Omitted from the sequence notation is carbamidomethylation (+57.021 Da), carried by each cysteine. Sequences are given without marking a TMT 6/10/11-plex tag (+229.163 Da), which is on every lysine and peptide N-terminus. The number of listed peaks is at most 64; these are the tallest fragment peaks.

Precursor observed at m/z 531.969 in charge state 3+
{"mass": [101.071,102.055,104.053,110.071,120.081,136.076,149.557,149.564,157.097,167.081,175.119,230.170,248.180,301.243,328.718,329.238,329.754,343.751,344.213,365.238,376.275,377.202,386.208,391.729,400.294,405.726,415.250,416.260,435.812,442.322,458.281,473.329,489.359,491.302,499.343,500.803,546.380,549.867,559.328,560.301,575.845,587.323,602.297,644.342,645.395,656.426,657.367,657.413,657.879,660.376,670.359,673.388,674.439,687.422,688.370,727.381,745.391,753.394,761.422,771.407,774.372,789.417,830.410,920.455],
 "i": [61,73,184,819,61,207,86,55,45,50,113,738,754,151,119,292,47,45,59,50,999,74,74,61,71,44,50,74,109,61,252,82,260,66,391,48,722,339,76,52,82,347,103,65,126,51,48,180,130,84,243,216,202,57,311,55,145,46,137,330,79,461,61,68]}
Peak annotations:
y(1) +K 376.275
y(2) +L 489.359
y(3) +G 546.380
y(4) +Q 674.439
b(1) +V 329.238
b(2) +E 458.281
b(3) +E 587.323
b(4) +T 688.370
b(5) +T 789.417
b(6) +M 920.455
y(4)-H2O 656.426
y(4)-NH3 657.413
y(8)-NH3++ 560.301
b(4)-H2O 670.359
b(5)-H2O 771.407
a(1) 301.243
a(3) 559.328
a(4) 660.376
a(5) 761.422
imm Q 101.071
imm E 102.055
imm M 104.053
tag ion 230.170
Sequence: VEETTMQGLK
Reliability: 99%
Other possibilities: -
Modifications: only the fixed ones | Elemental formula: C63[13C]8H122N14[15N]2O22S | Backbone bonds with an ion: 9 of 9 | Protein match: Very long-chain specific acyl-CoA dehydrogenase, mitochondrial (ACADVL, A0A0B8RTA8) | Position in protein: 125-134 | Species: Sus scrofa | Measured neutral mass: 1592.885 Da

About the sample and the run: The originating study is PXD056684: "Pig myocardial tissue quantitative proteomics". In terms of species, the sample is from Sus scrofa domesticus. Experimental condition: strain: Large White; material: myocardial tissue. Protease: trypsin. Peptides were fragmented with HCD and the spectra were recorded on Orbitrap Fusion.